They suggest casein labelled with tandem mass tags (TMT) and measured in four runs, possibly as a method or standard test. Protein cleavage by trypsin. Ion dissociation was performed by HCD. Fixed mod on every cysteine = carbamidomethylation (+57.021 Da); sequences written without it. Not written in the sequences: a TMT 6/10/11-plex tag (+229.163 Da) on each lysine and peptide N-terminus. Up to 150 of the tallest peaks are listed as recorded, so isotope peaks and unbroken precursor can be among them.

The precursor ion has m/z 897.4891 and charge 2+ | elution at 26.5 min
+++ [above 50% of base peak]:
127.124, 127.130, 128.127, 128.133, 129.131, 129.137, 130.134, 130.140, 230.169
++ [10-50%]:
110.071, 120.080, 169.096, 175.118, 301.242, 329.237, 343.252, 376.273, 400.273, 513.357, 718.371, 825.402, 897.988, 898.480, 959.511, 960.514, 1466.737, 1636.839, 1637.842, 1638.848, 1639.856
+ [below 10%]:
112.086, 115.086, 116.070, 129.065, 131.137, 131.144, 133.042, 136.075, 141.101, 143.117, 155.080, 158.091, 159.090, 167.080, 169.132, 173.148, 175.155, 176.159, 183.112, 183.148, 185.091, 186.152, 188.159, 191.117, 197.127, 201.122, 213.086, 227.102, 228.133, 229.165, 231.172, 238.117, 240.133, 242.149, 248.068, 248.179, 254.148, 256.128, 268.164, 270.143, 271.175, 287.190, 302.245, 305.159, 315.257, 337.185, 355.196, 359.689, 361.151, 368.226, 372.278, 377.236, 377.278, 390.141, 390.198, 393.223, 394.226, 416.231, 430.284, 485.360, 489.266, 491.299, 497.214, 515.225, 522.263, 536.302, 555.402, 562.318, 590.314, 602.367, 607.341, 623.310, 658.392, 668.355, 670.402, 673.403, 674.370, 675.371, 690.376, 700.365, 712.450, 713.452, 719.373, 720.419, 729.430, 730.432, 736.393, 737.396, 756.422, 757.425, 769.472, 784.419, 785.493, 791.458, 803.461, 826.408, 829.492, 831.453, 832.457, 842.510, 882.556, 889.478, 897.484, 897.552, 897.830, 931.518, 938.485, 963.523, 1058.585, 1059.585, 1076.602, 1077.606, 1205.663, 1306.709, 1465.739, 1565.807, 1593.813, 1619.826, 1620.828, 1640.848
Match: VCTQLQVLTEAFR
Chance of being right: 99%
PTMs: only the fixed ones; Intensity explained: 60%; Backbone bonds with an ion: 11 of 12; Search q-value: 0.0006; Measured neutral mass: 1792.964 Da; Residues the ladder does not order: A11-F12
Identified fragments: 230.169 -> intact tag, 129.137 -> reporter ion, 128.127 -> reporter ion, 129.131 -> reporter ion, 127.130 -> reporter ion, 130.140 -> reporter ion, 130.134 -> reporter ion, 128.133 -> reporter ion, 127.124 -> reporter ion, 120.080 -> immonium F, 175.118 -> y(1), 718.371 -> b(4), 329.237 -> b(1), 301.242 -> a(1), 959.511 -> b(6), 960.514 -> b(6) 13C, 231.172 -> intact tag 13C, 831.453 -> b(5), 489.266 -> b(2), 393.223 -> y(3), 1059.585 -> y(9)-17, 897.484 -> precursor(2+), 158.091 -> y(1)-17, 719.373 -> b(4) 13C, 832.457 -> b(5) 13C, 1465.739 -> y(12), 963.523 -> y(8), 1077.606 -> y(9) 13C, 133.042 -> immonium C(cam), 690.376 -> a(4), 305.159 -> y(2)-17, 131.144 -> reporter ion, 1076.602 -> y(9), 562.318 -> a(3), 736.393 -> y(6), 1058.585 -> b(7), 302.245 -> a(1) 13C, 623.310 -> y(5), 590.314 -> b(3), 394.226 -> y(3) 13C, 737.396 -> y(6) 13C, 390.141 -> internal-CTQ, 803.461 -> a(5), 131.137 -> reporter ion, 931.518 -> a(6), 112.086 -> immonium R-17, 522.263 -> y(4), 700.365 -> b(4)-18